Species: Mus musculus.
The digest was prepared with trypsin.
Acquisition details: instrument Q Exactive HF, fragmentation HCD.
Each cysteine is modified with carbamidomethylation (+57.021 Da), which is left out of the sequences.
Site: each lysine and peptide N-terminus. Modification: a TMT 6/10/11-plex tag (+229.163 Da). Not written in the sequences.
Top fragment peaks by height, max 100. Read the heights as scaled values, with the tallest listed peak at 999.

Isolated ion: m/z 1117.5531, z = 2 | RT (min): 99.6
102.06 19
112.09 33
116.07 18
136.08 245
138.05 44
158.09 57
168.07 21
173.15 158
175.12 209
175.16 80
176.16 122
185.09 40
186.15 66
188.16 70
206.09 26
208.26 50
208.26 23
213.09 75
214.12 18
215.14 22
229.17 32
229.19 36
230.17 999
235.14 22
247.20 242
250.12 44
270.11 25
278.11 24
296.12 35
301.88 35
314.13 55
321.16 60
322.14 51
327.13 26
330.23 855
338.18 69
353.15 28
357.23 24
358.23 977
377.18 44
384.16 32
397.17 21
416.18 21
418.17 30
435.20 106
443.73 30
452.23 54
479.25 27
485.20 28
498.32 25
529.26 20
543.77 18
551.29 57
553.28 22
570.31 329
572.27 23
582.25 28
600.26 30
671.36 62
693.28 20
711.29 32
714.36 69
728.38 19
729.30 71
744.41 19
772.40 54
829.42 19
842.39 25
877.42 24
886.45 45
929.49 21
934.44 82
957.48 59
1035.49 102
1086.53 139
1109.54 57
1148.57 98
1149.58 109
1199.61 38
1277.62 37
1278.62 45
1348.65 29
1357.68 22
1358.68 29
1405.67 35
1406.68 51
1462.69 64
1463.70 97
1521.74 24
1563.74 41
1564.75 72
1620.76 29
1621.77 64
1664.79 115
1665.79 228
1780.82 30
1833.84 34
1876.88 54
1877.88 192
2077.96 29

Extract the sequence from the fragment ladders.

Charge 2+ and m/z 1117.5531 put the neutral mass of the precursor at 2233.092 Da.

y-ion series, C-terminus onward, starting at 19.018 (water plus a proton):
y1 175.12: +156.10 = R
y2 338.18: +163.06 = Y
y3 452.23: +114.05 = N
y4 551.29: +99.06 = V
y5 714.36: +163.07 = Y
y6 877.42: +163.06 = Y
y7 934.44: +57.02 = G
y8 1035.49: +101.05 = T
y9 1148.57: +113.08 = L/I
y10 1277.62: +129.05 = E
y11 1348.65: +71.03 = A
y12 1405.67: +57.02 = G
y13 1462.69: +57.02 = G
y14 1563.74: +101.05 = T
y15 1664.79: +101.05 = T
y17 1876.88: +212.09 = a gap that could be D + P
Beyond the last y ion, up to the whole peptide (MH+): 357.22 = Q with the terminal +229.16

The b ions, taken from the N-terminus, build up from a proton (1.007):
b1 358.23: +357.22 = Q with the terminal +229.16
b3 570.31: +212.08 = a gap that could be D + P
b4 671.36: +101.05 = T
b5 772.40: +101.04 = T
b6 829.42: +57.02 = G
b7 886.45: +57.03 = G
b8 957.48: +71.03 = A
b9 1086.53: +129.05 = E
b10 1199.61: +113.08 = L/I
b12 1357.68: +158.07 = a gap that could be A + S, or G + T

These steps get as far as Q[212.08 Da]TTGGAELTGYYVNYR, leaving the gaps open. L stands for leucine or isoleucine, which have the same mass.

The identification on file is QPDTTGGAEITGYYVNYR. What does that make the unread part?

212.08 Da is PD, whose residues add up to 212.080.
Its calculated mass is 2233.085 Da, and the precursor gives 2233.092.

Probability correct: 0.99
Annotation: imm E 102.06, imm R-NH3 112.09, imm Y 136.08, y1-NH3 158.09, y1 175.12, internal PD-CO 185.09, internal PD 213.09, internal VN 214.12, internal IT 215.14, tag ion 230.17, internal NY-CO 250.12, internal NY 278.11, internal PDT-H2O 296.12, internal PDT 314.13, y2-NH3 321.16, internal TGY 322.14, internal YY 327.13, a1 330.23, y2 338.18, b1 358.23, internal YVN 377.18, internal GYY 384.16, y3-NH3 435.20, y3 452.23, internal TGYY 485.20, y4 551.29, b3-NH3 553.28, b3 570.31, b4 671.36, y5 714.36, a5 744.41, b5 772.40, b6 829.42, y6 877.42, b7 886.45, a8 929.49, y7 934.44, b8 957.48, y8 1035.49, b9 1086.53, y9 1148.57, y9 isotope 1149.58, b10 1199.61, y10 1277.62, y10 isotope 1278.62, y11 1348.65, b12 1357.68, b12 isotope 1358.68, y12 1405.67, y12 isotope 1406.68, y13 1462.69, y13 isotope 1463.70, y14 1563.74, y14 isotope 1564.75, y15 1664.79, b14-H2O 1665.79, y17 1876.88